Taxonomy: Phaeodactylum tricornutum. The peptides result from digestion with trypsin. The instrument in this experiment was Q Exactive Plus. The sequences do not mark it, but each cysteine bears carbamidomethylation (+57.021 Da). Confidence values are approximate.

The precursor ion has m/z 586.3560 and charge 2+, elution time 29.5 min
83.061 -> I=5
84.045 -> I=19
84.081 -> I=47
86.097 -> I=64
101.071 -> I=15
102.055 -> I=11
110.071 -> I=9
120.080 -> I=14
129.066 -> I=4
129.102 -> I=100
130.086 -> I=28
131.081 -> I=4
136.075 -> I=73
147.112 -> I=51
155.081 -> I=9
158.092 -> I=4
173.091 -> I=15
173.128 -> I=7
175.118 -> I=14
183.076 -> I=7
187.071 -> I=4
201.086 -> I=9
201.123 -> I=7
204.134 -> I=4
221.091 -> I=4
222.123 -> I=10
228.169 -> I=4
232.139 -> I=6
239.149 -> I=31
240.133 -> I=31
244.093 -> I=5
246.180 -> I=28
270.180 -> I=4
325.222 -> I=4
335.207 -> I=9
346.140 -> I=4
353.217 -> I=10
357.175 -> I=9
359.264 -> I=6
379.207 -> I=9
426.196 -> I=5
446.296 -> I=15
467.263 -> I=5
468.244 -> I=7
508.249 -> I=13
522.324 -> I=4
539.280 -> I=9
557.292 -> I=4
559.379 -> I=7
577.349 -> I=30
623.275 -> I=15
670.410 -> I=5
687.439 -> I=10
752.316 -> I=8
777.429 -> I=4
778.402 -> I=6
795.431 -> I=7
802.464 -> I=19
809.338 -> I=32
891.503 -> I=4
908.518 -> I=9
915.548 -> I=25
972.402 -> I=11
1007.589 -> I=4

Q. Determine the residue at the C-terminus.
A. K = lysine.

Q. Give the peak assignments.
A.
m/z 147.11: y1 +K
m/z 246.18: y2 +V
m/z 359.26: y3 +I
m/z 446.30: y4 +S
m/z 559.38: y5 +L
m/z 687.44: y6 +Q
m/z 802.46: y7 +D
m/z 915.55: y8 +L
m/z 522.32: y9²⁺ +K
m/z 129.10: y1-H2O
m/z 130.09: y1-NH3
m/z 228.17: y2-H2O
m/z 670.41: y6-NH3
m/z 239.15: b2-H2O
m/z 240.13: b2-NH3
m/z 353.22: b3-NH3
m/z 467.26: b4-H2O
m/z 468.24: b4-NH3
m/z 795.43: b7-H2O
m/z 908.52: b8-H2O
m/z 1007.59: b9-H2O
m/z 101.07: a1
m/z 577.35: prec-H2O²⁺
m/z 173.13: int LS-CO
m/z 201.12: int LS
m/z 244.09: int DQ
m/z 357.18: int LDQ
m/z 84.05: immonium Q-NH3
m/z 84.08: immonium K-NH3
m/z 86.10: immonium L/I

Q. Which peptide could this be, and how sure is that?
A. {"QKLDQLSIVK": "99%"}
Likely also present: EAYGEDEFGR (2+, m/z 586.75): y1 175.12, b2 201.09, y2 232.14, y3 379.21, y4 508.25, y5 623.28, y6 752.32, y7 809.34, y8 972.40